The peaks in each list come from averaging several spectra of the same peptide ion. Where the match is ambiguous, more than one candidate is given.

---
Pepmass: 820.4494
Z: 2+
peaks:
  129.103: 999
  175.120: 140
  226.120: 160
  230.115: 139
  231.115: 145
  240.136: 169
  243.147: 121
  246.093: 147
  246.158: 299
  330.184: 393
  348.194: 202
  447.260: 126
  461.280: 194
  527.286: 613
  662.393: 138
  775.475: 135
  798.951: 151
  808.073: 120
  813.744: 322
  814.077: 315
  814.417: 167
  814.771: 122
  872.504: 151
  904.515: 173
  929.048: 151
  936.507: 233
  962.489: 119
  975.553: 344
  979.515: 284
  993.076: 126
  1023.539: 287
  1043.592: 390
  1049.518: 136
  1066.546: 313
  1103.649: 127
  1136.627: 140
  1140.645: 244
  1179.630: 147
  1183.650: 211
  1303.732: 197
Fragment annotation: 330.184 [b3-H2O] | 1066.546 [y9] | 246.158 [y2] | 979.515 [y8] | 348.194 [b3] | 461.280 [b4] | 1179.630 [y10] | 231.115 [b2-H2O] | 175.120 [y1] | 1049.518 [y9-NH3] | 962.489 [y8-NH3]
Assignment: FTVLISPHVNK[Carbamyl]DAR
Estimated confidence: very likely
Other possibilities: none
Chemical formula: C73H118N22O21
Share of listed intensity explained: 26%
Cleavages seen: 6 of 13
Source protein: Small ribosomal subunit protein uS10 (rpsJ, P0A7R5)
Order not shown by the fragments: F1-V3, P7-D12

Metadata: The sample under study is from Escherichia coli. Fragmentation method: HCD.